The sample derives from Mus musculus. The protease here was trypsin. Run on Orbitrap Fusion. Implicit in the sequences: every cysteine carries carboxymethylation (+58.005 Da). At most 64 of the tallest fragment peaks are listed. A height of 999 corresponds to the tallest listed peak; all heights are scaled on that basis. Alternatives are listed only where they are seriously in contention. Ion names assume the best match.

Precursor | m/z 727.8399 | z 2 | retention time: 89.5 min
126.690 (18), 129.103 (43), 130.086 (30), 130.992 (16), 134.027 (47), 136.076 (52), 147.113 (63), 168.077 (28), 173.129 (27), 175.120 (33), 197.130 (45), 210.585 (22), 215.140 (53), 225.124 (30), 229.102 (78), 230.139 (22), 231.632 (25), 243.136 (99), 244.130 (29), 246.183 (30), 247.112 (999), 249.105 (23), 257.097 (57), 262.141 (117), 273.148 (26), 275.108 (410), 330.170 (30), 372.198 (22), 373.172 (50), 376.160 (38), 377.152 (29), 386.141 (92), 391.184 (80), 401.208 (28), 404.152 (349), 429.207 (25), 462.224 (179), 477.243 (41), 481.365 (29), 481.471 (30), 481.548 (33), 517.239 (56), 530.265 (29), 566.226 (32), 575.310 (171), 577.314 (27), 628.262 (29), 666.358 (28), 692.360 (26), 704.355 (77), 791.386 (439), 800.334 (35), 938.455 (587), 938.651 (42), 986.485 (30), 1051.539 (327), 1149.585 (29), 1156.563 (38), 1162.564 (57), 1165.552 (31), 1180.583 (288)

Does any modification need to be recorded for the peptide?
None to report.

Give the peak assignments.
247.11: a2
938.46: y8
791.39: y7
275.11: b2
404.15: b3
1051.54: y9
1180.58: y10
462.22: y4
575.31: y5
262.14: y2
243.14: int LE
386.14: b3-H2O
391.18: y3
704.36: y6
147.11: y1
1162.56: y10-H2O
257.10: b2-H2O
517.24: b4
215.14: int LE-CO
373.17: y3-H2O
134.03: a1
129.10: y1-H2O
376.16: a3
130.09: y1-NH3
225.12: int LE-H2O
330.17: int SEL
244.13: y2-H2O
401.21: int SELA

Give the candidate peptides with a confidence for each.
CLELFSELAEDK
Match confidence: 0.99

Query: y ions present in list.
y1, y2, y3, y4, y5, y6, y7, y8, y9 and y10.

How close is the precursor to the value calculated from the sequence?
The error is +0.4 ppm relative to the theoretical m/z of 727.8396.